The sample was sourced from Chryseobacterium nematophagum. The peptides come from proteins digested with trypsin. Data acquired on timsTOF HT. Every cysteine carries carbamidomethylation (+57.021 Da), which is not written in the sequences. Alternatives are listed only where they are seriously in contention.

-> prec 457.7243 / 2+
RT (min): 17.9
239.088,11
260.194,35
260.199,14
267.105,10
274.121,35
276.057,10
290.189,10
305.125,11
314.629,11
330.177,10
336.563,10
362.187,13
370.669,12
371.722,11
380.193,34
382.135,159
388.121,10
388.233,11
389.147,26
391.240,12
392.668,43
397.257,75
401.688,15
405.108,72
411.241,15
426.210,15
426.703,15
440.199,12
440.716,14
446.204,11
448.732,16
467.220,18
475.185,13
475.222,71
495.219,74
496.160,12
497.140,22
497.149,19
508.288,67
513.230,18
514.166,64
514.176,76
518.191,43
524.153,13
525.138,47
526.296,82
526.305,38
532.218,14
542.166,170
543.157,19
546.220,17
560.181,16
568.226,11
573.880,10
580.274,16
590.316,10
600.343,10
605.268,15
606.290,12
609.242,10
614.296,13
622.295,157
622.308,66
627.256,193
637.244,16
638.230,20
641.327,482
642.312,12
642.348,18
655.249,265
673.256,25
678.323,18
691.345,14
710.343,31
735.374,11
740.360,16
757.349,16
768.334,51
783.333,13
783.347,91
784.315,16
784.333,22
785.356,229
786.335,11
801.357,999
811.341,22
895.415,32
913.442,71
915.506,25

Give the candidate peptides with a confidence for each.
{"LCDEHLK": 0.99}

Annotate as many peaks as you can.
260.199	y2 +LK
397.257	y3 +H
526.296	y4 +E
641.327	y5 +D
801.357	y6 +C
274.121	b2 +LC
389.147	b3 +D
518.191	b4 +E
655.249	b5 +H
768.334	b6 +L
508.288	y4-H2O
783.347	y6-H2O
784.333	y6-NH3
392.668	y6-NH3++
637.244	b5-H2O
627.256	a5
380.193	int(EHL)
382.135	int(DEH)
405.108	int(CDE)
495.219	int(DEHL)
542.166	int(CDEH)

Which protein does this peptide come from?
Ribosome-recycling factor (frr, A0A3M7TGY0), residues 169 to 175.

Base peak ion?
The annotation at m/z 801.357 is y6, which stands for the last 6 residues (CDEHLK), charge 1+.

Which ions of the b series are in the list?
b2, b3, b4, b5 and b6.

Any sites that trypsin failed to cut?
Missed sites: 0.